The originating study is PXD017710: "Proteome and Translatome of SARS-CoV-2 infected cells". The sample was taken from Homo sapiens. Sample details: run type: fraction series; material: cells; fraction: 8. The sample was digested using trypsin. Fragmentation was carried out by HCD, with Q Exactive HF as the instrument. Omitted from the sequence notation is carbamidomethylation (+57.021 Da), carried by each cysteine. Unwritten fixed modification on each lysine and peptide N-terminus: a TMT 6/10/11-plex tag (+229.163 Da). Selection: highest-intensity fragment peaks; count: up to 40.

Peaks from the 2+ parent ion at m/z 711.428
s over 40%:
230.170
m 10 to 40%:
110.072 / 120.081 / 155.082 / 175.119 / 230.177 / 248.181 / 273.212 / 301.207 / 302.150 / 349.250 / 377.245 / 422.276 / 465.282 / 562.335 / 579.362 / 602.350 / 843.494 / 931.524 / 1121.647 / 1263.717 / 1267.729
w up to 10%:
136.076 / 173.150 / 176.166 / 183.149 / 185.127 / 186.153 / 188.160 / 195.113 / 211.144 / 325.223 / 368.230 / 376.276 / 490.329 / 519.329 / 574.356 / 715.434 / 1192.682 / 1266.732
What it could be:
1) APGFLQPPPLR, firm
Elemental formula: C65[13C]4H109N16[15N]O15; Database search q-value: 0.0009; Protein match: Polyadenylate-binding protein-interacting protein 1 (PAIP1, Q9H074); Neutral mass: 1420.841 Da; Order not fixed by the main ion series: P2-F4, P7-L10
Fragment matches: {"Imm-F": 120.081, "y1": 175.119, "cleaved tag": 230.170, "a1": 273.212, "b1": 301.207, "internal PGF": 302.150, "y3-NH3": 368.230, "y4-NH3": 465.282, "y5-NH3": 562.335, "a4": 574.356, "y5": 579.362, "b4": 602.350, "b5": 715.434, "b6": 843.494, "y10": 1121.647}